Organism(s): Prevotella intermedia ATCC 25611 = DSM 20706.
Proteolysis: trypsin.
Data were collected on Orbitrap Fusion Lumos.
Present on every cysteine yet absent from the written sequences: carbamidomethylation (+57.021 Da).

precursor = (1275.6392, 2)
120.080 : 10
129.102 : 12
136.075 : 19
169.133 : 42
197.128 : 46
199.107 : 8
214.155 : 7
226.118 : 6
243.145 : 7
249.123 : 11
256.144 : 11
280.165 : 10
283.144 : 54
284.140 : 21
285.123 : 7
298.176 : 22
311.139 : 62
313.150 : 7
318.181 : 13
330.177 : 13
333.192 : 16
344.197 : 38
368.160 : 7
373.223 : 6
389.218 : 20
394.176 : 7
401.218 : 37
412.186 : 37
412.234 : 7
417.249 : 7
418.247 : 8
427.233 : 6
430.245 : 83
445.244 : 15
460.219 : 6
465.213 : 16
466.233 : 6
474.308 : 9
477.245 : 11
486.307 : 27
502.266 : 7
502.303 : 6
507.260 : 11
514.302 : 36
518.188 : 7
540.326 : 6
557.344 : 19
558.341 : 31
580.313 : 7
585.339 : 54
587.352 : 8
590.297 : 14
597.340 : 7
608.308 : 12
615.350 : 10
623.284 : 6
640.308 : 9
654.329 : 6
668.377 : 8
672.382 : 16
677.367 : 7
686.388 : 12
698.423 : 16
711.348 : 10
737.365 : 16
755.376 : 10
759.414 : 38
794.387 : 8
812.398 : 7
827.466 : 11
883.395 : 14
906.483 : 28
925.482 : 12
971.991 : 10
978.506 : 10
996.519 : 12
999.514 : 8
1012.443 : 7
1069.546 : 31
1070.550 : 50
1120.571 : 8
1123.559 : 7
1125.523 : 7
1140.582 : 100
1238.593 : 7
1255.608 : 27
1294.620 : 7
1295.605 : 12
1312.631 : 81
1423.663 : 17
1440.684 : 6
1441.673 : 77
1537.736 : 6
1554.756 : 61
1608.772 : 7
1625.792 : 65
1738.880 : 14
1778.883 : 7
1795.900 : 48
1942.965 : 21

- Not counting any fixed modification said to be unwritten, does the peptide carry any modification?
  Yes, it bears deamidation on N13.

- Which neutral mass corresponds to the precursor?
  Evaluating 2 × (m/z − 1.00728) gives 2549.264 Da.

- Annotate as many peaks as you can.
  333.19 y2 +WK
430.25 y3 +P
558.34 y4 +K
672.38 y5 +N
759.41 y6 +S
906.48 y7 +F
1069.55 y8 +Y
1140.58 y9 +A
1255.61 y10 +N[+0.9840]
1312.63 y11 +G
1441.67 y12 +E
1554.76 y13 +I
1625.79 y14 +A
1738.88 y15 +L
1795.90 y16 +G
1942.97 y17 +F
971.99 y17++
1120.57 y20++ +TPV
311.14 b2 +YF
412.19 b3 +T
608.31 b5 +PV
755.38 b6 +F
812.40 b7 +G
925.48 b8 +L
996.52 b9 +A
129.10 y1-H2O
412.23 y3-H2O
540.33 y4-H2O
1123.56 y9-NH3
1238.59 y10-NH3
1294.62 y11-H2O
1295.61 y11-NH3
1423.66 y12-H2O
1537.74 y13-NH3
1608.77 y14-NH3
1778.88 y16-NH3
394.18 b3-H2O
590.30 b5-H2O
737.37 b6-H2O
794.39 b7-H2O
978.51 b9-H2O
283.14 a2
580.31 a5
169.13 int(PV-CO)
197.13 int(PV)
199.11 int(TP)
243.15 int(NK)
249.12 int(FT)
256.14 int(PW-CO)
280.17 int(TPV-H2O)
284.14 int(PW)
298.18 int(TPV)
318.18 int(FGL)
330.18 int(SNK)
344.20 int(PVF)
389.22 int(FGLA)
401.22 int(PVFG)
417.25 int(VFGL)
445.24 int(FTPV)
477.25 int(FSNK)
514.30 int(PVFGL)
585.34 int(PVFGLA)
120.08 immonium F
136.08 immonium Y

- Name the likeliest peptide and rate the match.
  YFTPVFGLAIEGN[+0.9840]AYFSNKPWK
Probability: 99%

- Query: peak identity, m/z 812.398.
  The peak at m/z 812.398 is the ion b7, which here means the first 7 residues (YFTPVFG), charge 1+.

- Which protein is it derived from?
  Major outer membrane protein OmpA (PI172_1321, A0AAD1F7C5), residues 87 to 108 (not unique: other genes encoding it, 9).

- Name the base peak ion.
  You are looking at y9 at m/z 1140.582, which corresponds to the last 9 residues (AYFSNKPWK), charge 1+.